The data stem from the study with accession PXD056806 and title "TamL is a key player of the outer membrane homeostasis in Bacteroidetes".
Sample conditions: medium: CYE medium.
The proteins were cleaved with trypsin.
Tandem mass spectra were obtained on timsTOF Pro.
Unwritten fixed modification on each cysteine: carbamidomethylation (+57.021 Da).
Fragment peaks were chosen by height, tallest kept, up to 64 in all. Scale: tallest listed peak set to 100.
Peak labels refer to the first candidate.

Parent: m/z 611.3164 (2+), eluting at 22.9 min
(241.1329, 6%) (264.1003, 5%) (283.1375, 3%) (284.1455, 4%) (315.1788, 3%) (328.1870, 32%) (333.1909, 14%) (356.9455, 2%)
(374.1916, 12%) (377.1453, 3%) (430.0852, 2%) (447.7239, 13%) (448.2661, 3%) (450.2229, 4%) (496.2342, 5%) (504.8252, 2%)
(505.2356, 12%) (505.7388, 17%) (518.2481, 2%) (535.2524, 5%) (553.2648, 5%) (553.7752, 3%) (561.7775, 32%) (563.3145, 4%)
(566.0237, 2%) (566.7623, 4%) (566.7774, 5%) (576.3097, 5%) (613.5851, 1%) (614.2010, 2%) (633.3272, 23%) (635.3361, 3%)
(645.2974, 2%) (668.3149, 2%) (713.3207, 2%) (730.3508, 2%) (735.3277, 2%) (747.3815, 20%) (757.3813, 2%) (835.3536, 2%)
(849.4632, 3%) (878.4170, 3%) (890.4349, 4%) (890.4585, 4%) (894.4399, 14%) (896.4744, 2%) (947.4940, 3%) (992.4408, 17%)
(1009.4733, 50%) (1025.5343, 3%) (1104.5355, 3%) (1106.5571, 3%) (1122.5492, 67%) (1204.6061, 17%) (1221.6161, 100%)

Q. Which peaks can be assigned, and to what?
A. 333.1909 [y3], 576.3097 [y5], 633.3272 [y6], 747.3815 [y7], 374.1916 [y7²⁺], 894.4399 [y8], 447.7239 [y8²⁺], 1009.4733 [y9], 505.2356 [y9²⁺], 1122.5492 [y10], 561.7775 [y10²⁺], 328.1870 [b3], 315.1788 [y3-H2O], 730.3508 [y7-NH3], 992.4408 [y9-NH3], 496.2342 [y9-H2O²⁺], 1104.5355 [y10-H2O], 553.2648 [y10-NH3²⁺], 757.3813 [b7-NH3], 1221.6161 [prec], 377.1453 [internal-DFN]

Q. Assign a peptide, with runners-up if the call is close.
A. {"VLDFNGKDTGR": "very high"}

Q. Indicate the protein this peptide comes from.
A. Large ribosomal subunit protein uL4 (rplD, A5FMY0), residues 5 to 15.

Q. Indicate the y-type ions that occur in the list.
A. y3, y5, y6, y7, y8, y9 and y10.